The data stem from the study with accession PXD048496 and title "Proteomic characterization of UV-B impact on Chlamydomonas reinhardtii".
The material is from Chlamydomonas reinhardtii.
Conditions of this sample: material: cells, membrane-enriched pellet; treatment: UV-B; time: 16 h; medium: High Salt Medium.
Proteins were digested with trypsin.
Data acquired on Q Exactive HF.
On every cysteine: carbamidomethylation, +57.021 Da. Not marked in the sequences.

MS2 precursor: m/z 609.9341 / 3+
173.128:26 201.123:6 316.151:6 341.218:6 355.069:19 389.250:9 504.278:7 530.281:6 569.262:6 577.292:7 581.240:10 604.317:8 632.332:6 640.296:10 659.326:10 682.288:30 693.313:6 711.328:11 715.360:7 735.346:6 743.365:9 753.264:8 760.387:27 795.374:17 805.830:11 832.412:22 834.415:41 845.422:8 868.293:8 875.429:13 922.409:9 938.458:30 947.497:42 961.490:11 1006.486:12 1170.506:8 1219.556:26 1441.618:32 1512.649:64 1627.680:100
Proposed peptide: SIDAGVDASDDQQDITR and a sodium ion in place of a proton (+21.982 Da), position not fixed by the fragments (90%)
Neutral mass: 1826.780 Da
Interpreted peaks:
mz,ion
1627.680,y_15
1512.649,y_14
1441.618,y_13
760.387,y_6
173.128,a_2
875.429,y_7
711.328,b_8-H2O
805.830,y_15-NH3²⁺
640.296,b_7-H2O
389.250,y_3
743.365,y_6-NH3
1170.506,y_10
504.278,y_4
316.151,b_3
632.332,y_5
201.123,b_2